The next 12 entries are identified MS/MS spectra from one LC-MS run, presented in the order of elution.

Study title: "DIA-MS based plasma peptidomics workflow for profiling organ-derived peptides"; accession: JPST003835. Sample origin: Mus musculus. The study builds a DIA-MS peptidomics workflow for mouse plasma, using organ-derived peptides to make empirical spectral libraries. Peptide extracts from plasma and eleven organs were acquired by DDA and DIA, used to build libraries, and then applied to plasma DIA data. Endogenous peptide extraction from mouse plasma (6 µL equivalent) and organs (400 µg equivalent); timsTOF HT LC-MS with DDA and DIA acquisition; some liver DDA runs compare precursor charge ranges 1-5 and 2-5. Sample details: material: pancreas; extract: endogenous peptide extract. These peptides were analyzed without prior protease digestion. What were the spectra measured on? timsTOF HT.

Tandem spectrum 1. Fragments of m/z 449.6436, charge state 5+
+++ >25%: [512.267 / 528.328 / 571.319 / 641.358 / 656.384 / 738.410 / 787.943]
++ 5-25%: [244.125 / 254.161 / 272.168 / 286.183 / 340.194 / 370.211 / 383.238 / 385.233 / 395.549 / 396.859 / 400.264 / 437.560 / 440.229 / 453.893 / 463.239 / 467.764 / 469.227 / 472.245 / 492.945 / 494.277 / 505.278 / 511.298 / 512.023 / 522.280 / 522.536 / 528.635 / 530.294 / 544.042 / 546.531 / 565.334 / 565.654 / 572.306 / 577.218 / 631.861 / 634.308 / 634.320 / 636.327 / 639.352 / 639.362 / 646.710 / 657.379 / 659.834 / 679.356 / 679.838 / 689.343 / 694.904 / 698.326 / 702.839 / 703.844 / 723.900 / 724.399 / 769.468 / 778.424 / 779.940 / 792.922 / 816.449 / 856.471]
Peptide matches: {"ASMDKHVSPRTQHIQQPRK": "90%"}
Intensity explained: 38%; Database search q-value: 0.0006
Identified fragments: 400.264 (y3); 528.328 (y4); 656.384 (y5); 769.468 (y6); 385.233 (y6++); 694.904 (y11++); 738.410 (y12++); 787.943 (y13++); 856.471 (y14++); 571.319 (y14+++); 286.183 (y2-NH3); 383.238 (y3-NH3); 511.298 (y4-NH3); 639.362 (y5-NH3)

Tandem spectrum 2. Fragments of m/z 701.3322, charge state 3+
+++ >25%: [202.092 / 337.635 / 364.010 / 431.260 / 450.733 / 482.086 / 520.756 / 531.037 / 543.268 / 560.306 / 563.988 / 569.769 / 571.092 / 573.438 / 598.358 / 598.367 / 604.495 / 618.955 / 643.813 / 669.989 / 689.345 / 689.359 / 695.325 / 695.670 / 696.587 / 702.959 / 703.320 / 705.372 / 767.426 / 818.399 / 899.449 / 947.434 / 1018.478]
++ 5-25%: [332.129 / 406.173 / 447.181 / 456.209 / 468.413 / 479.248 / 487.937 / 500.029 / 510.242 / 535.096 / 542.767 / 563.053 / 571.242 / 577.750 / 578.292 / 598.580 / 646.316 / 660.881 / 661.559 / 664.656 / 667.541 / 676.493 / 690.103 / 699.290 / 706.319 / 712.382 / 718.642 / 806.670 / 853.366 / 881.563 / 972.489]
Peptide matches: {"KELGGLGEDANAEEEEGVQK": "90%"}
Intensity explained: 32%; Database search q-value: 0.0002
Identified fragments: 431.260 (y4); 560.306 (y5); 689.345 (y6); 818.399 (y7); 947.434 (y8); 1018.478 (y9); 598.358 (b6); 899.449 (b9); 542.767 (b11++); 578.292 (b12++); 543.268 (y5-NH3); 569.769 (b12-NH3++); 695.325 (prec-H2O+++); 695.670 (prec-NH3+++)

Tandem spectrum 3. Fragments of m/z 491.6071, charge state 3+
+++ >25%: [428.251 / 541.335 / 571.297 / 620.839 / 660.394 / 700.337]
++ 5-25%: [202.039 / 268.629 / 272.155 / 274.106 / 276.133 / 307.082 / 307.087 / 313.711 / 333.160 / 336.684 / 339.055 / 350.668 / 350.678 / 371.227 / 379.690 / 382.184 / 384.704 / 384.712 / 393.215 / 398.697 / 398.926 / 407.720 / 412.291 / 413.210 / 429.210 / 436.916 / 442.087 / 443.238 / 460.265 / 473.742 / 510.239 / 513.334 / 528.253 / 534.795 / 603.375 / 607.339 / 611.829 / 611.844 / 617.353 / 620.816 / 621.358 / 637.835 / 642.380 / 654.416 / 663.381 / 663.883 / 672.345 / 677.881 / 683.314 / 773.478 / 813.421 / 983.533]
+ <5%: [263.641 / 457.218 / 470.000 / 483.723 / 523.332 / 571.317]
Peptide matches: {"ATRGGQELGLKEIT": "99%"}
Intensity explained: 53%; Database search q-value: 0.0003
Identified fragments: 603.375 (y5); 660.394 (y6); 773.478 (y7); 443.238 (b5); 571.297 (b6); 700.337 (b7); 350.668 (b7++); 813.421 (b8); 983.533 (b10); 620.839 (b12++); 642.380 (y6-H2O); 683.314 (b7-NH3); 398.697 (b8-NH3++); 611.829 (b12-H2O++); 672.345 (a7); 371.227 (int. LKE); 412.291 (int. LGLK); 428.251 (int. GLKE)

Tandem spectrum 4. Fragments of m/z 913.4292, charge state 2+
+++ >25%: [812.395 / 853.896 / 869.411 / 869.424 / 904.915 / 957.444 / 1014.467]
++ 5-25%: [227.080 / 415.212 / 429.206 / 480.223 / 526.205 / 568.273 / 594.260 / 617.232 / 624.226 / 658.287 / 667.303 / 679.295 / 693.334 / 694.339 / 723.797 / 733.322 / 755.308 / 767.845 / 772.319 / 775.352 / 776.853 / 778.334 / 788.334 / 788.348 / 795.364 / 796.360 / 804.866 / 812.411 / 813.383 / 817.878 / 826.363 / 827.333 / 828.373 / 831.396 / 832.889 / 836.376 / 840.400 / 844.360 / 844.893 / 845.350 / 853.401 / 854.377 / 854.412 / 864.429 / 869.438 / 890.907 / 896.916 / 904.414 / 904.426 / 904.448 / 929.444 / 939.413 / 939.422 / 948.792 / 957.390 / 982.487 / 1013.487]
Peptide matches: {"GKDQNDWIGPPNNNGVT": "90%"}
Intensity explained: 54%; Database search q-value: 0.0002
Identified fragments: 812.395 (y8); 869.411 (y9); 982.487 (y10); 429.206 (b4); 658.287 (b6); 844.360 (b7); 957.444 (b8); 1014.467 (b9); 853.896 (b16++); 795.364 (y8-NH3); 826.363 (b7-H2O); 827.333 (b7-NH3); 939.422 (b8-H2O); 844.893 (b16-H2O++); 929.444 (a8); 904.426 (prec-H2O++); 904.915 (prec-NH3++); 594.260 (int. PPNNNG)

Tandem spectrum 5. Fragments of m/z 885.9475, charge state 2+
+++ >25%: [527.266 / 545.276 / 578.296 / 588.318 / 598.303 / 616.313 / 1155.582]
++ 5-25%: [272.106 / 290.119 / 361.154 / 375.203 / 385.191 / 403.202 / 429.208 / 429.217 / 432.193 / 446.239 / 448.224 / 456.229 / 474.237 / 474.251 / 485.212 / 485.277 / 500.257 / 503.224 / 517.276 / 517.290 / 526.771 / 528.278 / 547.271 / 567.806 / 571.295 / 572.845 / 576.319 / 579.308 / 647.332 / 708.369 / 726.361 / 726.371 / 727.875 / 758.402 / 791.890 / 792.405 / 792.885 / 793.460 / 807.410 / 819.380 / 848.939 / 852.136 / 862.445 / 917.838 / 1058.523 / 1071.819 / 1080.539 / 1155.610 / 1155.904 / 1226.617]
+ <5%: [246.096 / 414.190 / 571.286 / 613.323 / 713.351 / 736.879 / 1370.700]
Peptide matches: {"ASMLAAAPPQEQKQMLG": "99%"}
Intensity explained: 62%; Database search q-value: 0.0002
Identified fragments: 448.224 (y4); 576.319 (y5); 1058.523 (y9); 1155.582 (y10); 578.296 (y10++); 1226.617 (y11); 290.119 (b3); 403.202 (b4); 474.237 (b5); 545.276 (b6); 616.313 (b7); 726.371 (b14++); 791.890 (b15++); 272.106 (b3-H2O); 385.191 (b4-H2O); 456.229 (b5-H2O); 527.266 (b6-H2O); 598.303 (b7-H2O); 792.405 (b9-H2O); 588.318 (a7); 708.369 (int. PPQEQK)

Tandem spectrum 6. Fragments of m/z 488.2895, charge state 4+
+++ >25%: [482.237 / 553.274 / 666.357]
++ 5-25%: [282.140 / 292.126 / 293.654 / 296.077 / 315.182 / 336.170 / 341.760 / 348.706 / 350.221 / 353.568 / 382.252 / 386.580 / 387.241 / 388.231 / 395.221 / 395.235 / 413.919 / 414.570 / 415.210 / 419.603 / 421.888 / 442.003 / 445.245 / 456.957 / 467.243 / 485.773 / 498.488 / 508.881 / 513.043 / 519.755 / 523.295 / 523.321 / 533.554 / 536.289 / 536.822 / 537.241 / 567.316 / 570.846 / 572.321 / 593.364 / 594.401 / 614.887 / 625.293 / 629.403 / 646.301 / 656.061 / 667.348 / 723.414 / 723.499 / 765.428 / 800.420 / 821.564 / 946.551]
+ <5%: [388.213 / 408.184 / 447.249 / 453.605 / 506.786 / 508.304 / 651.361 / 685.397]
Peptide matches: {"GKFMKPGKVVLVLAGRYS": "90%"}
Intensity explained: 41%; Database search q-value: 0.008
Identified fragments: 482.237 (y4); 553.274 (y5); 666.357 (y6); 765.428 (y7); 536.822 (b10++); 593.364 (b11++); 315.182 (b3-H2O); 594.401 (int. PGKVVL)

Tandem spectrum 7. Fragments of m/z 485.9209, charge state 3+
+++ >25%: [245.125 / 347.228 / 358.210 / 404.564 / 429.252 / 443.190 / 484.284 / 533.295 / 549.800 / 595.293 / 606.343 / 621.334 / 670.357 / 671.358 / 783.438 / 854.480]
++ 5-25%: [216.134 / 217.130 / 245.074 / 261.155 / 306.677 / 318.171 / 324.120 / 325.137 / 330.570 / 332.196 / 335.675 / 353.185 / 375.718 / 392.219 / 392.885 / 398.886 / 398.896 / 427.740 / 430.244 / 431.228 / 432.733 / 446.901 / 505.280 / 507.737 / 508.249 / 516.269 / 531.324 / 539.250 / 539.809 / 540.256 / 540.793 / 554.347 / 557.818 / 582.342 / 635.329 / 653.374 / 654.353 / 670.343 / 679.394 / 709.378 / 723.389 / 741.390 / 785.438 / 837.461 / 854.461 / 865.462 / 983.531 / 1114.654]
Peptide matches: {"EDPFIAIHADSKL": "99%"}
Intensity explained: 45%; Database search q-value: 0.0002
Identified fragments: 347.228 (y3); 533.295 (y5); 670.357 (y6); 335.675 (y6++); 783.438 (y7); 392.219 (y7++); 854.480 (y8); 427.740 (y8++); 484.284 (y9++); 557.818 (y10++); 606.343 (y11++); 404.564 (y11+++); 245.074 (b2); 516.269 (y5-NH3); 837.461 (y8-NH3); 324.120 (b3-H2O); 332.196 (int. FIA); 358.210 (int. PFI); 429.252 (int. PFIA); 679.394 (int. PFIAIH)

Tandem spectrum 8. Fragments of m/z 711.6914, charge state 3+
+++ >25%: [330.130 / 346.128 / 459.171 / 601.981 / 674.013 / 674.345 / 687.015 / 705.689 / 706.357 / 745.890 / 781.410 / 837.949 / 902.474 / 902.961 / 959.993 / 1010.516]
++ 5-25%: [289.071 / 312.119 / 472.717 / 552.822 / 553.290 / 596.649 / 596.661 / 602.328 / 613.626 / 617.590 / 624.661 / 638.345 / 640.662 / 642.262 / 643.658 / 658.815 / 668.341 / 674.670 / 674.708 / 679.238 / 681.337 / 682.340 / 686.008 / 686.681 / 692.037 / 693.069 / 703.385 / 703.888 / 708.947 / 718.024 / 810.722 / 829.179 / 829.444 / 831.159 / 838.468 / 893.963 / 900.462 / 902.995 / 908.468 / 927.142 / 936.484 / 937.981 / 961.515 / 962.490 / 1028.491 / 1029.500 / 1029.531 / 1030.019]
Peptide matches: {"(+42.01)-ATDELASKLSRRLQMEGEG": "90%"}
Intensity explained: 56%; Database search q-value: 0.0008
Identified fragments: 745.890 (y13++); 781.410 (y14++); 837.949 (y15++); 902.474 (y16++); 601.981 (y16+++); 959.993 (y17++); 1010.516 (y18++); 674.013 (y18+++); 330.130 (b3); 459.171 (b4); 936.484 (b16++); 1029.531 (b18++); 829.444 (y15-NH3++); 893.963 (y16-NH3++); 312.119 (b3-H2O); 705.689 (prec-H2O+++); 346.128 (int. TDE); 674.345 (y18+++ M+1)

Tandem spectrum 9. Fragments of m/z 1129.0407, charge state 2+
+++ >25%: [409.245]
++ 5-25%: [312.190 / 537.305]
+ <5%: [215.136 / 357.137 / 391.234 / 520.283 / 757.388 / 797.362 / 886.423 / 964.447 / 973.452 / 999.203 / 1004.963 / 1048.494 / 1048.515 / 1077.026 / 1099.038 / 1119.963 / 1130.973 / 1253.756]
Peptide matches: {"QQPPFTQNVETTEGYQPPPV": "90%"}
Intensity explained: 89%; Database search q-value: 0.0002
Identified fragments: 215.136 (y2); 312.190 (y3); 409.245 (y4); 537.305 (y5); 757.388 (y7); 886.423 (y8); 391.234 (y4-H2O); 520.283 (y5-NH3)

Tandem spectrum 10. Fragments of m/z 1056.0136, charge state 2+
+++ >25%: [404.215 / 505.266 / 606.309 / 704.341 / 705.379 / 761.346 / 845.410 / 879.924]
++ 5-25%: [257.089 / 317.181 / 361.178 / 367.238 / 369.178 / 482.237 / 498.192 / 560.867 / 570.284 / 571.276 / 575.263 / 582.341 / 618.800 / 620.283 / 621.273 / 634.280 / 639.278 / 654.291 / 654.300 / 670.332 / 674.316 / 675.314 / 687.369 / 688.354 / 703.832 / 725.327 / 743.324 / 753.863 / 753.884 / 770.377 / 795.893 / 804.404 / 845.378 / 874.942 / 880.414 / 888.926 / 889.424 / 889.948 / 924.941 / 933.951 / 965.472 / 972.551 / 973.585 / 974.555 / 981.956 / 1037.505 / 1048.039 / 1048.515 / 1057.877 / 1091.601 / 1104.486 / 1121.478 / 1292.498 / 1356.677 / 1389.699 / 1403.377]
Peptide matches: {"AGNGSSSLSYTNPAVVTTSANL": "90%"}
Intensity explained: 34%; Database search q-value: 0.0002
Identified fragments: 317.181 (y3); 404.215 (y4); 505.266 (y5); 606.309 (y6); 705.379 (y7); 972.551 (y10); 674.316 (b8); 761.346 (b9); 687.369 (y7-H2O); 688.354 (y7-NH3); 743.324 (b9-H2O); 1121.478 (b12-H2O); 367.238 (int. PAVV)

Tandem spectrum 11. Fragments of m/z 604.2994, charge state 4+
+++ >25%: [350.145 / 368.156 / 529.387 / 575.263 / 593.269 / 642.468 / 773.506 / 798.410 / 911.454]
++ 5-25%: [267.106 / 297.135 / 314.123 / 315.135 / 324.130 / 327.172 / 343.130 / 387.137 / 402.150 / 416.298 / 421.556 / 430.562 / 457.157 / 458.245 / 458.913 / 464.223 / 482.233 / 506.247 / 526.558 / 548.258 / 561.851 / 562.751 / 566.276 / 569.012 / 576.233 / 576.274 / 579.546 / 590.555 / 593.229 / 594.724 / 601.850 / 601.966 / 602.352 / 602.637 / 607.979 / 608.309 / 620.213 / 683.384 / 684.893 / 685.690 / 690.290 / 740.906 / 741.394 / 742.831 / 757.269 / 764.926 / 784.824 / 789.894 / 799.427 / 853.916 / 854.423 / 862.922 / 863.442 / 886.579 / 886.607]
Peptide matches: {"EHTPQPEDDYSNDLMLLRLK": "99%"}
Intensity explained: 61%; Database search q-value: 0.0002
Identified fragments: 416.298 (y3); 529.387 (y4); 642.468 (y5); 773.506 (y6); 886.579 (y7); 601.850 (y10++); 683.384 (y11++); 740.906 (y12++); 798.410 (y13++); 862.922 (y14++); 911.454 (y15++); 607.979 (y15+++); 267.106 (b2); 368.156 (b3); 593.269 (b5); 297.135 (b5++); 789.894 (y13-NH3++); 853.916 (y14-H2O++); 854.423 (y14-NH3++); 350.145 (b3-H2O); 575.263 (b5-H2O); 576.233 (b5-NH3); 457.157 (int. PEDD); 464.223 (int. HTPQ)

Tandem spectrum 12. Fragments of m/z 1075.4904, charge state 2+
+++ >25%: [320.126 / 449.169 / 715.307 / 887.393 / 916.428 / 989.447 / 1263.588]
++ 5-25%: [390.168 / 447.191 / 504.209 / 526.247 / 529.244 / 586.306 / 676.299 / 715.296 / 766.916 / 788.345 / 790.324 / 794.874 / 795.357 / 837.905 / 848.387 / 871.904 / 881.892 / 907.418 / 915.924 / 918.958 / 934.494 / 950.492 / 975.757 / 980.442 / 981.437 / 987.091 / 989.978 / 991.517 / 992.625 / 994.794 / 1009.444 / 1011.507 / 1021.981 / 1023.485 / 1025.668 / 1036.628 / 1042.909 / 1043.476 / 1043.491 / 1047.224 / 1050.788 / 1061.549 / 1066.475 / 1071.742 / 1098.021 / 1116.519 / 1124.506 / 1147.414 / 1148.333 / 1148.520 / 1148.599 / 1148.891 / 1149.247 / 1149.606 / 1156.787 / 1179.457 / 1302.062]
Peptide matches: {"MSQTVGHLDFFPNGGIEM(+15.99)PG": "90%"}
Intensity explained: 43%; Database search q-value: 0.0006
Identified fragments: 320.126 (y3); 449.169 (y4); 676.299 (y7); 790.324 (y8); 887.393 (y9); 1116.519 (b10); 1263.588 (b11); 794.874 (b15++); 915.924 (b17++); 989.447 (b18++); 529.244 (b5-H2O); 907.418 (b17-NH3++); 980.442 (b18-H2O++); 1043.491 (prec-CH4SO++); 1066.475 (prec-H2O++); 390.168 (int. IEM(+15.99)); 447.191 (int. GIEM(+15.99))